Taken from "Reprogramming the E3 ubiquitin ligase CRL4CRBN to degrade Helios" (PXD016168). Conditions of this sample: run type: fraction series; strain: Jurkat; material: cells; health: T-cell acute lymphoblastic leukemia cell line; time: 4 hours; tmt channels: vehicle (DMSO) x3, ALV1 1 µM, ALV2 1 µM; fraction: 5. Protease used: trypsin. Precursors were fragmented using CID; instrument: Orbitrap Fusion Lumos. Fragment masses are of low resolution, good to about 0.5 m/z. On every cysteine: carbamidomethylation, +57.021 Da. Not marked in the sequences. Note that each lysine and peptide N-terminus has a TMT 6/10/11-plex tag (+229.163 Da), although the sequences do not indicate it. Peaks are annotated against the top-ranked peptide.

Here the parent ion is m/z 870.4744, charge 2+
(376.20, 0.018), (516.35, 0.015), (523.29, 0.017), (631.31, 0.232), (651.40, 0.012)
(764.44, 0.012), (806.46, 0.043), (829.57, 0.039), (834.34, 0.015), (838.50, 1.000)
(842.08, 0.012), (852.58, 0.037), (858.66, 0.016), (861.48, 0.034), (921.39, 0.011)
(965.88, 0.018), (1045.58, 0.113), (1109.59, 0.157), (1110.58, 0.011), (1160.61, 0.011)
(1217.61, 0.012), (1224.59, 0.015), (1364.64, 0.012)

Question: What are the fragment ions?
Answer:
- y1+ +K, 376.20
- y2+ +F, 523.29
- y3+ +Q, 651.40
- y4+ +L, 764.44
- y7+ +PTM[+15.9949], 1109.59
- b4+, 631.31
- b6+ +PT, 829.57
- b9+ +M[+15.9949]LQ, 1217.61
- b10+ +F, 1364.64
- prec-H2O++, 861.48
- y7+ isotope, 1110.58

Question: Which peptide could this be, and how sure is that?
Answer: SAQDPTM[+15.9949]LQFK [secure]

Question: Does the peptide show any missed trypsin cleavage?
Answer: No, none.

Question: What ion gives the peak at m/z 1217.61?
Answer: You are looking at b9+ at m/z 1217.61, which corresponds to the first 9 residues (SAQDPTMLQ), charge 1+.

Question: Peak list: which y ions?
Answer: y1, y2, y3, y4 and y7.